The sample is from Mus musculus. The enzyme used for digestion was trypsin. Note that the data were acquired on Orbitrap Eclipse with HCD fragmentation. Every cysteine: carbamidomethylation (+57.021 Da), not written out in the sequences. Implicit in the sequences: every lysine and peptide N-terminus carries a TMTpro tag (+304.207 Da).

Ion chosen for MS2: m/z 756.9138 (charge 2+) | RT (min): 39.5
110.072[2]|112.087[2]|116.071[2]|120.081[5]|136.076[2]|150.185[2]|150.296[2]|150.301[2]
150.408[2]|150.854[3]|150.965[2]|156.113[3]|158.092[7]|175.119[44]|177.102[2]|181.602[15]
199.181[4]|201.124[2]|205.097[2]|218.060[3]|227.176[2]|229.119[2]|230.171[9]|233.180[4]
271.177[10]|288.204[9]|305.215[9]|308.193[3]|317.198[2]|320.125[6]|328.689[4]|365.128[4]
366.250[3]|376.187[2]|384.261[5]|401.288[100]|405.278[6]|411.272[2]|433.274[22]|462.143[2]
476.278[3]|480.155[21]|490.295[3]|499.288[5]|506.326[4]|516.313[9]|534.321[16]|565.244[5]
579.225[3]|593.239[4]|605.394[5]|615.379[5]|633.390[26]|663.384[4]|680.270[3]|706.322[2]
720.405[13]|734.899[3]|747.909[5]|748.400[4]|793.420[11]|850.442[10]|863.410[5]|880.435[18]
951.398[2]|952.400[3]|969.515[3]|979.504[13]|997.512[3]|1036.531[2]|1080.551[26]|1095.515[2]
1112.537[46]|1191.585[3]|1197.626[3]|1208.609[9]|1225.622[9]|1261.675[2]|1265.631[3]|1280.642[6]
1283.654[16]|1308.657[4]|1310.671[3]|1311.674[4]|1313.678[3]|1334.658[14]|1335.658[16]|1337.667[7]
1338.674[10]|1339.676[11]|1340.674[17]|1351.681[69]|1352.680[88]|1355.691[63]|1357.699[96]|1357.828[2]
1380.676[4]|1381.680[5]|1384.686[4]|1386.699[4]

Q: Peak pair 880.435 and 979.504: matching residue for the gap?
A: Spacing 99.069 -> valine (V), residue mass 99.068.

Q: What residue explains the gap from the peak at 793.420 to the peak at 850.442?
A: The gap equals 57.022 and corresponds to glycine (G), which has a residue mass of 57.021.

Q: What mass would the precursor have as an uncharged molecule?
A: It is 1511.813 Da, since (m/z − 1.00728) × 2 gives that value.

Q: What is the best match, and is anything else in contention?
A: {"QTVCGFDLLR": "99%"}

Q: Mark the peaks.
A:
175.119: y1
288.204: y2
401.288: y3
516.313: y4
663.384: y5
720.405: y6
880.435: y7
979.504: y8
1080.551: y9
433.274: b1
534.321: b2
633.390: b3
793.420: b4
850.442: b5
997.512: b6
1112.537: b7
1225.622: b8
158.092: y1-NH3
271.177: y2-NH3
384.261: y3-NH3
499.288: y4-NH3
863.410: y7-NH3
615.379: b3-H2O
1095.515: b7-NH3
405.278: a1
506.326: a2
605.394: a3
969.515: a6
1197.626: a8
747.909: precursor-H2O++
748.400: precursor-NH3++
177.102: internal GF-CO
199.181: internal LL-CO
201.124: internal TV
205.097: internal GF
218.060: internal CG
227.176: internal LL
229.119: internal DL
320.125: internal GFD
365.128: internal CGF
376.187: internal FDL
480.155: internal CGFD
112.087: imm. R-NH3
120.081: imm. F
305.215: cleaved tag

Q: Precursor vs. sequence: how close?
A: Theoretical m/z = 756.9118, thus error = +2.6 ppm.